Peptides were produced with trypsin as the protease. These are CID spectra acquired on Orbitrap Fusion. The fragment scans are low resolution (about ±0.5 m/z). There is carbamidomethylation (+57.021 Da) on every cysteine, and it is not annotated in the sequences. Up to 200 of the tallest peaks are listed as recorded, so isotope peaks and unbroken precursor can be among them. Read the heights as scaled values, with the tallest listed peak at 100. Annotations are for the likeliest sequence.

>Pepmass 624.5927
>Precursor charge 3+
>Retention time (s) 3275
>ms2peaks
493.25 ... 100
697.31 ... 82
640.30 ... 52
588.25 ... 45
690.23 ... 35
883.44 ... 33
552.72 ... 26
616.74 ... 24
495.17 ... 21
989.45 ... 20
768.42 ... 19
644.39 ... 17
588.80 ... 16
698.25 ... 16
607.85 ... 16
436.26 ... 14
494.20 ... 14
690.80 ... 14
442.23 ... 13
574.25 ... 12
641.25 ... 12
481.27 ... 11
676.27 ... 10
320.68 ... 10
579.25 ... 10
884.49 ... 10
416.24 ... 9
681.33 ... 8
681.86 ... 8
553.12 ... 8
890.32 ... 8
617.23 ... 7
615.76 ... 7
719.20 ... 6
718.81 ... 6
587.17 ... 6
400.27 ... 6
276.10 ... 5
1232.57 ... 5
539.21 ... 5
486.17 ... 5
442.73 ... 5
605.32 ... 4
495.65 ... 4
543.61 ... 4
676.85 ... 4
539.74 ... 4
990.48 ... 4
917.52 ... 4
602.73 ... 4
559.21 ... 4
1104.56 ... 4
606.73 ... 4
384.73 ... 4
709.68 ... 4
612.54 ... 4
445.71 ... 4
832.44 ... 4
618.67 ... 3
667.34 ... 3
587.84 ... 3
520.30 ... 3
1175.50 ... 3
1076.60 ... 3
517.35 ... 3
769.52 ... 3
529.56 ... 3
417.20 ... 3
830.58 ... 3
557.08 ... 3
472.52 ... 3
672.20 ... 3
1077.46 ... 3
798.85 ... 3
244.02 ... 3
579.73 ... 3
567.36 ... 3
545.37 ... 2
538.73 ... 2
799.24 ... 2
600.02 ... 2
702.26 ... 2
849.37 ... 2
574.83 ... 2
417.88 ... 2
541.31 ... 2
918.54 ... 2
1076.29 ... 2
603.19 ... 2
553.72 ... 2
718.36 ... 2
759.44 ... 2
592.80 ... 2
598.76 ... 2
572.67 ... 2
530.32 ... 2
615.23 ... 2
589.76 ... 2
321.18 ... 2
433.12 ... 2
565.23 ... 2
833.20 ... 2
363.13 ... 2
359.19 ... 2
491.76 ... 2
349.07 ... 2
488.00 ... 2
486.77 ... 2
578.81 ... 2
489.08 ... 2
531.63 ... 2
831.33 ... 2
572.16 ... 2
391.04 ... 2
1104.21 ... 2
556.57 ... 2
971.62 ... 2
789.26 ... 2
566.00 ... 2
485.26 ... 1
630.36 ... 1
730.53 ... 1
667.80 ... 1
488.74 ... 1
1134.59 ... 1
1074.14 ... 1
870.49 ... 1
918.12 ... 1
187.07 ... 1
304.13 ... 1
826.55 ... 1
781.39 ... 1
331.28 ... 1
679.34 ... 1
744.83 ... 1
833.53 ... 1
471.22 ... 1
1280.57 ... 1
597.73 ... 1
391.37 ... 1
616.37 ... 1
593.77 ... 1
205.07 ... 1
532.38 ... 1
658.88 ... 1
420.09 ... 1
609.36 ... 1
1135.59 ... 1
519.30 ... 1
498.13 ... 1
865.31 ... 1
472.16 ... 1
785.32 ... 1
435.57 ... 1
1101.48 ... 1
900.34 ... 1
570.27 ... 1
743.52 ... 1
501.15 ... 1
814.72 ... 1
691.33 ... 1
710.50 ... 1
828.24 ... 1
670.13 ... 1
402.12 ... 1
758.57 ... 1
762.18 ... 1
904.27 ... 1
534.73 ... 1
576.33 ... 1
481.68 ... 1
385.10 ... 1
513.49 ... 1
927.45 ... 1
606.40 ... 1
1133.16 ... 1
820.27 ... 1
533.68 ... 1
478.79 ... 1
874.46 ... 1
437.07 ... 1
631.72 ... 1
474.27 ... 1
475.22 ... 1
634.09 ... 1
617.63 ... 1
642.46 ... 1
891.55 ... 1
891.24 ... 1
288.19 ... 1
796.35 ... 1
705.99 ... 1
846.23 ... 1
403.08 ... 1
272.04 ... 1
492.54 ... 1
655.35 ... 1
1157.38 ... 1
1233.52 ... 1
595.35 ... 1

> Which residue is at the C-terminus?
Arginine [R].

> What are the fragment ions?
- y2 +TR, 276.10
- y3 +C, 436.26
- y4 +G, 493.25
- y5 +F, 640.30
- y5^2, 320.68
- y6 +G, 697.31
- y7 +A, 768.42
- y8 +D, 883.44
- y8^2, 442.23
- y10^2 +GV, 520.30
- b6, 718.36
- b8 +DG, 890.32
- b8^2, 445.71
- b9 +V, 989.45
- b9^2, 495.17
- b10 +D, 1104.56
- b10^2, 552.72
- b11 +A, 1175.50
- b11^2, 588.25
- b12 +G, 1232.57
- b12^2, 616.74
- b13^2 +F, 690.23
- b14^2 +G, 718.81
- b16^2 +CT, 849.37
- b11-H2O^2, 579.25
- b12-H2O^2, 607.85
- b13-H2O^2, 681.33
- y3+i, 437.07
- y4+i, 494.20
- y5+i, 641.25
- y6+i, 698.25
- y7+i, 769.52
- y8+i, 884.49
- b8+i, 891.24
- b9+i, 990.48
- b12+i, 1233.52

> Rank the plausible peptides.
- YLHGSCDGVDAGFGCTR, probability 99%

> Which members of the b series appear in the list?
b6, b8, b9, b10, b11, b12, b13, b14 and b16.

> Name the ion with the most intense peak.
At m/z 493.25 the ion is y4, which denotes the last 4 residues (GCTR), charge 1+.

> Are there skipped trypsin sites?
There are none.

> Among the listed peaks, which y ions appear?
y2, y3, y4, y5, y6, y7, y8 and y10.